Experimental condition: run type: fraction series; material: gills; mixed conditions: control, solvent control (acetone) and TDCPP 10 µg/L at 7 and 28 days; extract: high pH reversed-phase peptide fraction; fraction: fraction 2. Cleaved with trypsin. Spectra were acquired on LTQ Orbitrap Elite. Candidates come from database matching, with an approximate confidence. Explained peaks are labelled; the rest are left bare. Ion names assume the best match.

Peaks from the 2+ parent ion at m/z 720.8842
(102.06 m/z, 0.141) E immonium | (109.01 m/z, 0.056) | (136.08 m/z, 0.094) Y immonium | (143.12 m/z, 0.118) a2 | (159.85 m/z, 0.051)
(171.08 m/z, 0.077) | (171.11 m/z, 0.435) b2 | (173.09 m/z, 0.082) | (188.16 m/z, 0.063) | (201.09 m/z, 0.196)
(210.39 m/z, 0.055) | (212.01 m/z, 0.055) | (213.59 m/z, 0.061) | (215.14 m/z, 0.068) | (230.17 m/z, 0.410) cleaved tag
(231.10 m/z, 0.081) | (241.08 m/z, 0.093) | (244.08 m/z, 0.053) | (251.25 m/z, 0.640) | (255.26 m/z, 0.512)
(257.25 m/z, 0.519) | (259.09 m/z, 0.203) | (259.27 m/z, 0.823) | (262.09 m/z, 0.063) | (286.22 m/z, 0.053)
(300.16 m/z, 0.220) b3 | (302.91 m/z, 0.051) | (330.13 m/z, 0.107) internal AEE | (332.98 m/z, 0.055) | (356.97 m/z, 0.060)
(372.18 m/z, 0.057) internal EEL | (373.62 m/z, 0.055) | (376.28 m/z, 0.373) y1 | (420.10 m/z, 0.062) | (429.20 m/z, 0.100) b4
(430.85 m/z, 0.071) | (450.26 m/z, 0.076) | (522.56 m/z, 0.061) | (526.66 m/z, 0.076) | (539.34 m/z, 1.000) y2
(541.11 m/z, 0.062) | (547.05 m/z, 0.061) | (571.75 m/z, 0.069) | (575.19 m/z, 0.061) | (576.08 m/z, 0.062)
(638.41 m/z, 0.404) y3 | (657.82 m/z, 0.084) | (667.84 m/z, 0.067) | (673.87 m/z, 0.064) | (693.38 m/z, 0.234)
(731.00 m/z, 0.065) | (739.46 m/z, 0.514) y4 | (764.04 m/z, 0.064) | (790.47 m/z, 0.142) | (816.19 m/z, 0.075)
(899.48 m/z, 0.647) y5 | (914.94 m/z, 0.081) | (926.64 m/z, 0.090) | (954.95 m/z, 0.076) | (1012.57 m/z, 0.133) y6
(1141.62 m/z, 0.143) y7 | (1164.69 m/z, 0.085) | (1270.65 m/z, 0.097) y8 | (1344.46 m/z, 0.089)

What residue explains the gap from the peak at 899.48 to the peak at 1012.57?
They sit 113.09 apart, and that matches leucine or isoleucine (L/I) (residue mass 113.08).

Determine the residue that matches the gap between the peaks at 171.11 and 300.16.
The separation is 129.05, consistent with glutamate (E) at residue mass 129.04.

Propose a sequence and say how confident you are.
VAEELC[Carbamidomethyl]TVYK[TMT6plex] (firm, 99%)

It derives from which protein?
Heterogeneous nuclear ribonucleoprotein R (MGAL_10B033442, A0A8B6EPK5), residues 36 to 45.

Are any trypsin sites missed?
None.

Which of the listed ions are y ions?
y1, y2, y3, y4, y5, y6, y7 and y8.

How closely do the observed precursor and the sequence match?
Referenced to the computed m/z of 720.8839, the error is +0.4 ppm.